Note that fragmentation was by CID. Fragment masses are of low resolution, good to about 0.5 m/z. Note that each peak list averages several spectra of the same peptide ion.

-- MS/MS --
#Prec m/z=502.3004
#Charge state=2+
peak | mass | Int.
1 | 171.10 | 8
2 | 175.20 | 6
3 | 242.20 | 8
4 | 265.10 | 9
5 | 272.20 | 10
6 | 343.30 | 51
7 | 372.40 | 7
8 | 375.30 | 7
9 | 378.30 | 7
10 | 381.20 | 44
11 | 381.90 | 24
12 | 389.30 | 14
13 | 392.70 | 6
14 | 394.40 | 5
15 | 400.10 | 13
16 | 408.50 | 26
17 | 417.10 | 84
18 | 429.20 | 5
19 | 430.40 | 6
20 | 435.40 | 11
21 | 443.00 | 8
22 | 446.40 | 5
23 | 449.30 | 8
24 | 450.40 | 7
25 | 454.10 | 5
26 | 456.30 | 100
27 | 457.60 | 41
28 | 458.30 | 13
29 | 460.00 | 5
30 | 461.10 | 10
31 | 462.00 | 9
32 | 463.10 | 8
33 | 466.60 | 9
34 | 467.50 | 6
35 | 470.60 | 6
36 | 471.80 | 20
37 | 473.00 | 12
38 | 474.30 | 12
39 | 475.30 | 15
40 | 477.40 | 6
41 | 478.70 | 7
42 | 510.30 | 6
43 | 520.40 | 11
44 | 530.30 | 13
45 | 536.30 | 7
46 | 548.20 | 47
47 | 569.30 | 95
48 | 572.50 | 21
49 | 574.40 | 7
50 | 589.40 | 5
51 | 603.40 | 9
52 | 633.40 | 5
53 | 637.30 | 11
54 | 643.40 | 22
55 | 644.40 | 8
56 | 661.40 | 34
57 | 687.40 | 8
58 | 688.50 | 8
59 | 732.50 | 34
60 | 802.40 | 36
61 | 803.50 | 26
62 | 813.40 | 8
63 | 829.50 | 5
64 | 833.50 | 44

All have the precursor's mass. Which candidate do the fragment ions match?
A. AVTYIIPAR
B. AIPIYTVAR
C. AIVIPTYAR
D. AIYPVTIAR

It is A, AVTYIIPAR.

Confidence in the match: high
Ion assignments: b2 at 171.10 | y1 at 175.20 | b3 at 272.20 | y3 at 343.30 | y7++ or b4-H2O at 417.10 | b4 at 435.40 | y4 at 456.30 | b5-H2O at 530.30 | b5 at 548.20 | y5 at 569.30 | a6 at 633.40 | b6-H2O at 643.40 | b6-H2O iso1 at 644.40 | b6 at 661.40 | y6 at 732.50 | b8 at 829.50 | y7 at 833.50